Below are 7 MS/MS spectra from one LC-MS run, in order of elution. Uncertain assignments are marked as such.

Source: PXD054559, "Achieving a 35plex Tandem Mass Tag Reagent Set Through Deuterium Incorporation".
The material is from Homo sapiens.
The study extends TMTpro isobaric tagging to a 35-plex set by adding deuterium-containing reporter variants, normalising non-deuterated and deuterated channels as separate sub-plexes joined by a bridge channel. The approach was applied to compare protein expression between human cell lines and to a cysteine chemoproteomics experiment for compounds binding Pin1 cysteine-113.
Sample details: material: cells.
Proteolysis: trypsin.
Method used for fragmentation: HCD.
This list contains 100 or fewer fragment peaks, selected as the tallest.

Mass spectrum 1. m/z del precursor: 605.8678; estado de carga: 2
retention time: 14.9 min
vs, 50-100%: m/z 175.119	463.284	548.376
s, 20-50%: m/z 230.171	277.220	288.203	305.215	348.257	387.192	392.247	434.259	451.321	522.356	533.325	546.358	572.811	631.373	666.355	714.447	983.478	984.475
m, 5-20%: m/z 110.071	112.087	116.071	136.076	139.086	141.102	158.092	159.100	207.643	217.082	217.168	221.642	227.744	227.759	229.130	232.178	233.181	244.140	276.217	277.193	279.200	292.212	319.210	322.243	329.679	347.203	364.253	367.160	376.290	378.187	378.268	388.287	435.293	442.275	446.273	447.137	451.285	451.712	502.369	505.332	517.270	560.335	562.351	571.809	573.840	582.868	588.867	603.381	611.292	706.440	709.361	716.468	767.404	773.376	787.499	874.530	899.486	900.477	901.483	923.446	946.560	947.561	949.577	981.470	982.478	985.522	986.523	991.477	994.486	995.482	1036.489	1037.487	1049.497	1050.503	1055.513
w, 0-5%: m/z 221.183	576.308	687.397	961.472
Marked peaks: none made
Best match: unknown

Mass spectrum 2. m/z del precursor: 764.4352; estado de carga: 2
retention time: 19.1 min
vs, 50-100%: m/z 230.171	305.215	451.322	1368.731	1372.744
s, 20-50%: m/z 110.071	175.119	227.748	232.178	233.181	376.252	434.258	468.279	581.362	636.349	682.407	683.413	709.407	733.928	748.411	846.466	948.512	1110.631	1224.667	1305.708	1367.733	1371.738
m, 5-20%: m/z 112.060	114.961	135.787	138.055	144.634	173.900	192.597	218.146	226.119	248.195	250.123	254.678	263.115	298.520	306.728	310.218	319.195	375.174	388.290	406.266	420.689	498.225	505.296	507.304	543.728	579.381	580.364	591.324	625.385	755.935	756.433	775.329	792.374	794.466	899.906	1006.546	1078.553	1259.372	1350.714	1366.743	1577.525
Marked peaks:
mz,ion
110.071,H immonium
305.215,intact tag
451.322,y1+
468.279,b1+
580.364,y2+
581.362,b2+
682.407,b3+
709.407,y3+
846.466,y4+
948.512,b5+
Best match: [TMTpro]-YLTHEEK[TMTpro] (prob. 85%)
Error: -2.1 ppm
Cleavages seen: 6 of 6
Protein match: Proline and serine-rich protein 2 (PROSER2, Q86WR7)

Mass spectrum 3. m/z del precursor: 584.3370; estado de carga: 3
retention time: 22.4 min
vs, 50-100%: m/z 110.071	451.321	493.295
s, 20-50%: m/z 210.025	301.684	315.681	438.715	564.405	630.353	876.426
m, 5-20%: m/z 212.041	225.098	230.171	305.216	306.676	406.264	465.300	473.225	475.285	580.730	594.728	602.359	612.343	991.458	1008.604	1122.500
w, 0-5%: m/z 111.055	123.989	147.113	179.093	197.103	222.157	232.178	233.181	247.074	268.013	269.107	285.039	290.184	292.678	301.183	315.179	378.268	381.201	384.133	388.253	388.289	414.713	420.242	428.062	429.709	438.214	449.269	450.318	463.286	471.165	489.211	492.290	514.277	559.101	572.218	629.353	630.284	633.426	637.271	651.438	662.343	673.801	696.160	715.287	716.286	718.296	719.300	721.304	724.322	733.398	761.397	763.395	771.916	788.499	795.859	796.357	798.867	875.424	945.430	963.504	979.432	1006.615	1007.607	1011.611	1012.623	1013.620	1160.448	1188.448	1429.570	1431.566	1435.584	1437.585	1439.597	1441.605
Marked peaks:
mz,ion
110.071,H immonium
305.216,intact tag
420.242,b1+
451.321,y1+
564.405,y2+
633.426,y3-H2O+
651.438,y3+
662.343,b3+
763.395,b4+
788.499,y4+
963.504,b6+
Best match: [TMTpro]-DNQTLSHSLK[TMTpro] (prob. 85%)
Error: +1.2 ppm
Cleavages seen: 7 of 9
Protein match: Vesicle transport protein USE1 (USE1, Q9NZ43)

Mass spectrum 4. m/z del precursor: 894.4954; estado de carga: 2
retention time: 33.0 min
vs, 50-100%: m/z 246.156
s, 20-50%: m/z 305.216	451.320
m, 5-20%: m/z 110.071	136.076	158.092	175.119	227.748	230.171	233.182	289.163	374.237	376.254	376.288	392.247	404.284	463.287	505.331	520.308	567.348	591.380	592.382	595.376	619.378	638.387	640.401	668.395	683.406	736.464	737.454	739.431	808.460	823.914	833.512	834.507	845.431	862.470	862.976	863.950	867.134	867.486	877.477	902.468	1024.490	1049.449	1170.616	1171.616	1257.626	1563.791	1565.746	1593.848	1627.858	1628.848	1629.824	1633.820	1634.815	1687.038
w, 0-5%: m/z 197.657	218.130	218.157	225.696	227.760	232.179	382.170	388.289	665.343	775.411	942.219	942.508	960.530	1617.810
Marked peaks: none made
Best match: unassigned

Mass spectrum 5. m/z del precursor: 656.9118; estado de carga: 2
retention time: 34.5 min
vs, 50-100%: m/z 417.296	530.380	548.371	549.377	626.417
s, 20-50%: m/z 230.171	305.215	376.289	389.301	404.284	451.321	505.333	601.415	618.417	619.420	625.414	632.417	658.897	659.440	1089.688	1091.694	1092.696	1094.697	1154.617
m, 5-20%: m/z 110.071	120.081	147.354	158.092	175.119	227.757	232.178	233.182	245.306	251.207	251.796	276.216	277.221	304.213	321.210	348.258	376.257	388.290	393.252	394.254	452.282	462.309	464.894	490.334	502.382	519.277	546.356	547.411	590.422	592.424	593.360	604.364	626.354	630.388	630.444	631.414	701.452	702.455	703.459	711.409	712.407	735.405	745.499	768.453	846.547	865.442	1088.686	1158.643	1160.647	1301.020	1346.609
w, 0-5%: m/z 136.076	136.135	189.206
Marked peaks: none made
Best match: unknown

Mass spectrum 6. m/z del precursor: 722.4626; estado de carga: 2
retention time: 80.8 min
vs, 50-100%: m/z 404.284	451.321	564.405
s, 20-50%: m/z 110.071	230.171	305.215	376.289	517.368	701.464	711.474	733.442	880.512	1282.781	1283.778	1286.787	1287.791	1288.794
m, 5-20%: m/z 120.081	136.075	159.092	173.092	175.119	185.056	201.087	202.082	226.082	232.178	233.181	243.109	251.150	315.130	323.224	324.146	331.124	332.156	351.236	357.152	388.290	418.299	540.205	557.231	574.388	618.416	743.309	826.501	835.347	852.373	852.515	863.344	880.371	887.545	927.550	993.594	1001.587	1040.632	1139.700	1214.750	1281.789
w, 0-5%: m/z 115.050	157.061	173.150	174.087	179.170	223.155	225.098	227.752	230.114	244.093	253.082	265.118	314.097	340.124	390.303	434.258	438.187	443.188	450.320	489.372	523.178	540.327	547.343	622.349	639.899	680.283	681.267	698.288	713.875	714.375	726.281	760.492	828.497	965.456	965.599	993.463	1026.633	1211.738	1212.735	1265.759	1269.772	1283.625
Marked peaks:
mz,ion
120.081,F immonium
305.215,intact tag
376.289,a1+
404.284,b1+
451.321,y1+
489.372,a2+
517.368,b2+
564.405,y2+
618.416,b3+
711.474,y3+
733.442,b4+
826.501,y4+
852.515,a5+
880.512,b5+
927.550,y5+
965.599,a6+
993.594,b6+
1040.632,y6+
Best match: [TMTpro]-VITDFLK[TMTpro] (prob. 45%); else [TMTpro]-VLTDFIK[TMTpro] (prob. 45%)
Mass alone cannot separate the I and L versions.

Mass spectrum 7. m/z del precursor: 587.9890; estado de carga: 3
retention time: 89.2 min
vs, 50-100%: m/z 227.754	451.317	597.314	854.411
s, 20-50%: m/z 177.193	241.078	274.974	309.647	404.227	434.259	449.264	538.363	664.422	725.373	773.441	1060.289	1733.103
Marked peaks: none made
Best match: no peptide assigned